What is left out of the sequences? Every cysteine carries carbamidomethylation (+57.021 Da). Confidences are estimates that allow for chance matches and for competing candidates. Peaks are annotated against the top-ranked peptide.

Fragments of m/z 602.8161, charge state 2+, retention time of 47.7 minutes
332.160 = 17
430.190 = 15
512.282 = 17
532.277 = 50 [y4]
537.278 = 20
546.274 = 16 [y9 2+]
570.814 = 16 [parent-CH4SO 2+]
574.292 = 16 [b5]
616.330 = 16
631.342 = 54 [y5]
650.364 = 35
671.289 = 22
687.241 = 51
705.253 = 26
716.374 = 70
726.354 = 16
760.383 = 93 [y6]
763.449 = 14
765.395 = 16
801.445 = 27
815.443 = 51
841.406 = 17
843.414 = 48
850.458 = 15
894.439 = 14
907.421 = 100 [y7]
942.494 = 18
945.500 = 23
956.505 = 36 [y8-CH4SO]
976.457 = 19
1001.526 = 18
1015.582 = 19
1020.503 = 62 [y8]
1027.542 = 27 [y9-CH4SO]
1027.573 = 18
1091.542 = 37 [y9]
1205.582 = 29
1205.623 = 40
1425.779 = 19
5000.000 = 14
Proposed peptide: IAIM(ox)EVDLER, 99%
Modifications: oxidation on M4
Elemental formula: C51H89N13O18S
Monoisotopic mass: 1203.6169 Da
Error: +0.6 ppm
Share of listed intensity explained: 41%
Bond coverage: 6 of 9
Residues the ladder does not order: D7-R10

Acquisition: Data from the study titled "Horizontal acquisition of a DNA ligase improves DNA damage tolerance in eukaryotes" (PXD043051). In terms of species, the sample is from Adineta vaga. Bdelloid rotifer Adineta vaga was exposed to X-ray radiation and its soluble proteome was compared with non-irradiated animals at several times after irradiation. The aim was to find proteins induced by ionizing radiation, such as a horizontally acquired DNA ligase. The sample: material: whole animal soluble protein extract. Proteins were digested with trypsin. What were the spectra measured on? timsTOF Pro.